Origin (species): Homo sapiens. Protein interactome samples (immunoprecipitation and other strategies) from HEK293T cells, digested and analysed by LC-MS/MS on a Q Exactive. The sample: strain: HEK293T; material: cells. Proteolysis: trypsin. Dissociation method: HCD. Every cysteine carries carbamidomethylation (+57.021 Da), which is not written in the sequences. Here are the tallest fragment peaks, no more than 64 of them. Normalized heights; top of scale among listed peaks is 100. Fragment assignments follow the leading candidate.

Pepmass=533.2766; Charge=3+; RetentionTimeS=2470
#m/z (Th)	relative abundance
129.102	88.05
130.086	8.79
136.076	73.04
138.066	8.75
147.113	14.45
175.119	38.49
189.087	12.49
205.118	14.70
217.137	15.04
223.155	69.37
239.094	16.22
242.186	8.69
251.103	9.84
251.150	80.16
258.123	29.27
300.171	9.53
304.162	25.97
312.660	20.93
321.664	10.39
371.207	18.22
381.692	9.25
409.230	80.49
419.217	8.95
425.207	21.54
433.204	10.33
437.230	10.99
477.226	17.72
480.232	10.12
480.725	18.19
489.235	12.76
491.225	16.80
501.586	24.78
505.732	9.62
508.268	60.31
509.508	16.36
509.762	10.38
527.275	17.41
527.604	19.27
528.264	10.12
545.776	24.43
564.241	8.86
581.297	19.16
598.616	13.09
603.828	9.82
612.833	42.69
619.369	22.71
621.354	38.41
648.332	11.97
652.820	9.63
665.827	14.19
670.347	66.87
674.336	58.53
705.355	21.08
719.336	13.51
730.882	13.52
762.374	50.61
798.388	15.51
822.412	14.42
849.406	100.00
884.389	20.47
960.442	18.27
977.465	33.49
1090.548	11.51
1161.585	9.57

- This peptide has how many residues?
  14 amino acid residues.

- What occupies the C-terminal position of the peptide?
  Arginine, R.

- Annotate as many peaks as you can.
  175.119 y1 +R, 304.162 y2 +E, 433.204 y3 +E, 648.332 y5 +SK, 705.355 y6 +G, 762.374 y7 +G, 381.692 y7++, 849.406 y8 +S, 425.207 y8++, 977.465 y9 +Q, 489.235 y9++, 1090.548 y10 +I, 545.776 y10++, 1161.585 y11 +A, 581.297 y11++, 674.336 y12++ +W, 730.882 y13++ +L, 251.150 b2 +HL, 437.230 b3 +W, 508.268 b4 +A, 621.354 b5 +I, 960.442 y9-NH3, 480.232 y9-H2O++, 480.725 y9-NH3++, 665.827 y12-NH3++, 419.217 b3-H2O, 223.155 a2, 409.230 a3, 527.275 prec-H2O+++, 527.604 prec-NH3+++, 258.123 internal-WA, 300.171 internal-LW, 371.207 internal-LWA

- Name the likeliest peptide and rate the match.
  HLWAIQSGGSKEER [0.99]

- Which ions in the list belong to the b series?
  b2, b3, b4 and b5.

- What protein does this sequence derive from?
  Cytoplasmic dynein 2 intermediate chain 1 (DYNC2I1, Q8WVS4), residues 21 to 34.